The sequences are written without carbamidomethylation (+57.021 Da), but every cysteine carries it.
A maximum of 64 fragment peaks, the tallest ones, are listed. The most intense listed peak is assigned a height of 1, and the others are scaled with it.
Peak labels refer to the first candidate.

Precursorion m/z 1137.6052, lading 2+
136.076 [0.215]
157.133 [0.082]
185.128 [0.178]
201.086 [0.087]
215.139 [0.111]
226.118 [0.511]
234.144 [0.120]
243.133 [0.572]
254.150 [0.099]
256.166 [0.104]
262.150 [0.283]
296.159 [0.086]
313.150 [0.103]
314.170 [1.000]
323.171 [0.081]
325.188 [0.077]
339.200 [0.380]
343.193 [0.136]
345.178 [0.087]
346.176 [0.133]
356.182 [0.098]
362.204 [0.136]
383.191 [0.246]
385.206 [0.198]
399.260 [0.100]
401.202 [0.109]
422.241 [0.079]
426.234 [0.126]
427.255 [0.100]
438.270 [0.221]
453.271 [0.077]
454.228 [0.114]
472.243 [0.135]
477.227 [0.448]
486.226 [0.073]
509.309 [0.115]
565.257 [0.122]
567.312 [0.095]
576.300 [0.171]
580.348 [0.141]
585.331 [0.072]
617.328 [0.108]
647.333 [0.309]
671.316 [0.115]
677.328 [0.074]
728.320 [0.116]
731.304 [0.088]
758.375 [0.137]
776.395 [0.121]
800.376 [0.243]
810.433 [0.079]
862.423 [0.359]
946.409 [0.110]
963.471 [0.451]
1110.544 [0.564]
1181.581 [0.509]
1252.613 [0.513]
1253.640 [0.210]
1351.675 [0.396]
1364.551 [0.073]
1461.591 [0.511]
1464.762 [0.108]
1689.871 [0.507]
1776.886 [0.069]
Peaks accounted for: 234.144 = y2, 362.204 = y3, 477.227 = y4, 576.300 = y5, 647.333 = y6, 862.423 = y8, 963.471 = y9, 1110.544 = y10, 1181.581 = y11, 1252.613 = y12, 1351.675 = y13, 1464.762 = y14, 1689.871 = y16, 1776.886 = y17, 243.133 = b2, 314.170 = b3, 427.255 = b4, 810.433 = b8, 345.178 = y3-NH3, 758.375 = y7-NH3, 296.159 = b3-H2O, 567.312 = b6-H2O, 215.139 = a2, 399.260 = a4, 157.133 = int. AL-CO, 185.128 = int. AL, 201.086 = int. EA, 226.118 = int. PQ, 256.166 = int. ALA, 313.150 = int. SPQ, 339.200 = int. PQI, 385.206 = int. EALA, 426.234 = int. SPQI, 438.270 = int. PQIV, 509.309 = int. PQIVA
Best candidate: LEALASPQIVAAFTSQAVDQSK
P(correct): 99%
Formula: C100H164N26O34
Explained intensity: 69%
Backbone bonds with an ion: 17 of 21
Measured neutral mass: 2273.196 Da
Order not shown by the fragments: L1-E2, P7-Q8, S15-Q16, S21-K22

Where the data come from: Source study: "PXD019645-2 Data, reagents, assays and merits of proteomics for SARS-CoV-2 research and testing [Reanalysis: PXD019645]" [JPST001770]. Digestion protease: trypsin. Analysis was carried out on Orbitrap Fusion Lumos.